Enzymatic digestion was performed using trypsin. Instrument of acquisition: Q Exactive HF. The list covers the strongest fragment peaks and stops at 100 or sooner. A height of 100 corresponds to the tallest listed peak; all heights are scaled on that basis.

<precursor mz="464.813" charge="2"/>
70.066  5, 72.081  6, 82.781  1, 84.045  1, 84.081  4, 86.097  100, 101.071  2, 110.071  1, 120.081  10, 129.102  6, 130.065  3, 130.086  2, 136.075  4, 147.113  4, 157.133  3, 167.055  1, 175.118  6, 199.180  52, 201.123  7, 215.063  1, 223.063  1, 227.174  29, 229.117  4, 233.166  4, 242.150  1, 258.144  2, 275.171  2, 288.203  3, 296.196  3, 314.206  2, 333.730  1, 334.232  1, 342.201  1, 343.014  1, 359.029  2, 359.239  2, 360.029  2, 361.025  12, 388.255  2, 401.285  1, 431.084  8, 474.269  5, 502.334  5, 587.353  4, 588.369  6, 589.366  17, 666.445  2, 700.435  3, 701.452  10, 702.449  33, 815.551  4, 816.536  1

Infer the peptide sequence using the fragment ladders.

The uncharged mass of the precursor at m/z 464.813 (2+) is 927.611 Da.

Reading the y ions from the C-terminus, with water plus a proton (19.018) as the start:
y1 175.118: +156.100 = R
y2 288.203: +113.085 = L/I
y3 401.285: +113.082 = L/I
y4 502.334: +101.049 = T
y5 589.366: +87.032 = S
y6 702.449: +113.083 = L/I
Between the last y ion and the whole peptide (MH+): 226.17 = tentatively L/I + L/I

The steps fix [gap 226.17]LSTLLR, where a mass stands for residues that they leave open. L = Leu or Ile.

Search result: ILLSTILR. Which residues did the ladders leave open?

226.17: IL, 226.168 by calculation
The peptide's calculated mass is 927.612 Da.

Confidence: 0.99
Assigned peaks: {"y1": 175.12, "y2": 288.20, "y3": 401.29, "y4": 502.33, "y5": 589.37, "y6": 702.45, "b2": 227.17, "a2": 199.18, "internal-LS": 201.12, "internal-LLS-H2O": 296.20, "internal-LLS": 314.21, "L/I immonium": 86.10}
Looks chimeric with: LDLIDIAR, 2+, precursor 464.78. Ions: b2 229.12, b3 342.20, y3 359.24, y4 474.27, y5 587.35, y6 700.44